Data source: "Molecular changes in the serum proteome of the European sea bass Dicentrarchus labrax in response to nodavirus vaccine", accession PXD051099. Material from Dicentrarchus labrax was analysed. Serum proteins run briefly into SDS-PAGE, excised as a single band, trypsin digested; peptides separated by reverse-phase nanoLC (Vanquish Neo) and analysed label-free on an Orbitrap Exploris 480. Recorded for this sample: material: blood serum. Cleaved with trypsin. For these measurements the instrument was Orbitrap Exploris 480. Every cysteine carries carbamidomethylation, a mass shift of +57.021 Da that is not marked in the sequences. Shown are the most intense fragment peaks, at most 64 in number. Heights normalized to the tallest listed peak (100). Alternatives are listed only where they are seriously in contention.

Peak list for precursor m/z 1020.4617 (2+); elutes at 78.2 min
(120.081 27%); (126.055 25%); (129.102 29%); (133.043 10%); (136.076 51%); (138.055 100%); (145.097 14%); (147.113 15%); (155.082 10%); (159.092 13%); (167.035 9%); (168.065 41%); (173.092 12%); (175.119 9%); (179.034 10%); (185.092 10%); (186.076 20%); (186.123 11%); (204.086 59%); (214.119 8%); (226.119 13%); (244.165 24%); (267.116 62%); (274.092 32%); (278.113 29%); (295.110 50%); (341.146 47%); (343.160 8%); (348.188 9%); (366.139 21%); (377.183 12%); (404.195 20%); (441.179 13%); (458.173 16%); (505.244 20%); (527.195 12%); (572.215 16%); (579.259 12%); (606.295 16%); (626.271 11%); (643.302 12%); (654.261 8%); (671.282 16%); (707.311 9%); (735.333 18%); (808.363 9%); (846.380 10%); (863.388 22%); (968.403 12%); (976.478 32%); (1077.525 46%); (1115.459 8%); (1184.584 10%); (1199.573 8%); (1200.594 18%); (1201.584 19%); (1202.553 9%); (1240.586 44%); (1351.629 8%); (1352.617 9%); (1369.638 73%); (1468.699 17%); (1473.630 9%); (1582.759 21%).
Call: MYYNVEYTIQETTCPK
Confidence in the match: confident
Error: +3.5 ppm | Explained intensity: 53% | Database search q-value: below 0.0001 | Protein: Cystatin fetuin-B-type domain-containing protein (A0A8P4G3X5) | Position in protein: 200-215 | Stretches of unproven order: M1-Y2
Labelled peaks:
129.102  y1-H2O
133.043  imm(C(cam))
136.076  imm(Y)
147.113  y1
186.123  NV-CO internal
214.119  NV internal
244.165  y2
267.116  a2
278.113  YN internal
295.110  b2
343.160  NVE internal
377.183  YNV internal
404.195  y3
441.179  YYN internal
458.173  b3
505.244  y4
572.215  b4
606.295  y5
654.261  b5-NH3
671.282  b5
735.333  y6
863.388  y7
976.478  y8
1077.525  y9
1240.586  y10
1351.629  y11-H2O
1352.617  y11-NH3
1369.638  y11
1468.699  y12
1582.759  y13